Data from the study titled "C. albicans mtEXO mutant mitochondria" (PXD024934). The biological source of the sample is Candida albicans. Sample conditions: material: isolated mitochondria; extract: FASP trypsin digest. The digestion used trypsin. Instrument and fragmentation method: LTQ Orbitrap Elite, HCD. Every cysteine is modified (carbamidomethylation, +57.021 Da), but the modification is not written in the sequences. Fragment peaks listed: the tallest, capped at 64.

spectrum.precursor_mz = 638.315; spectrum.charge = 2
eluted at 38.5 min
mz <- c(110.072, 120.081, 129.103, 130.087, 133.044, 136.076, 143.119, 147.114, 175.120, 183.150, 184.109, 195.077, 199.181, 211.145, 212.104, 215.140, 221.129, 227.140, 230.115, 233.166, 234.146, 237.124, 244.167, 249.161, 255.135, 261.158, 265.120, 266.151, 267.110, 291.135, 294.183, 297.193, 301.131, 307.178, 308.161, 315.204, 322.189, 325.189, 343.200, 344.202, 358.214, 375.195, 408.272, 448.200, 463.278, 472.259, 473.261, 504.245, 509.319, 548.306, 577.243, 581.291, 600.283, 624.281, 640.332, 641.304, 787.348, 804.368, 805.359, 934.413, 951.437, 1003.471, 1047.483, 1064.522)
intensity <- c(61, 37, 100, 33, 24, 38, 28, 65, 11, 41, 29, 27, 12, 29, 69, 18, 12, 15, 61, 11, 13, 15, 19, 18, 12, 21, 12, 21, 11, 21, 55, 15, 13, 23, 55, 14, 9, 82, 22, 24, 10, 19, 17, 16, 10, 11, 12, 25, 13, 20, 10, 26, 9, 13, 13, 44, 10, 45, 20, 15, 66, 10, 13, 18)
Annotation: 147.114 [y1], 261.158 [y2], 504.245 [y4], 641.304 [y5], 804.368 [y6], 951.437 [y7], 1064.522 [y8], 581.291 [y9 2+], 212.104 [b2], 325.189 [b3], 472.259 [b4], 129.103 [y1-H2O], 130.087 [y1-NH3], 624.281 [y5-NH3], 787.348 [y6-NH3], 934.413 [y7-NH3], 195.077 [b2-NH3], 307.178 [b3-H2O], 308.161 [b3-NH3], 184.109 [a2], 297.193 [a3], 183.150 [int(PL-CO)], 211.145 [int(PL)], 267.110 [int(HE)], 301.131 [int(YH)], 358.214 [int(PLF)], 448.200 [int(FYH)], 577.243 [int(FYHE)], 110.072 [immonium H], 120.081 [immonium F], 136.076 [immonium Y]
Sequence: NPLFYHENNK
Estimated probability: 99%
Intensity explained: 64%
Species: Candida albicans
Order not shown by the fragments: E7-N8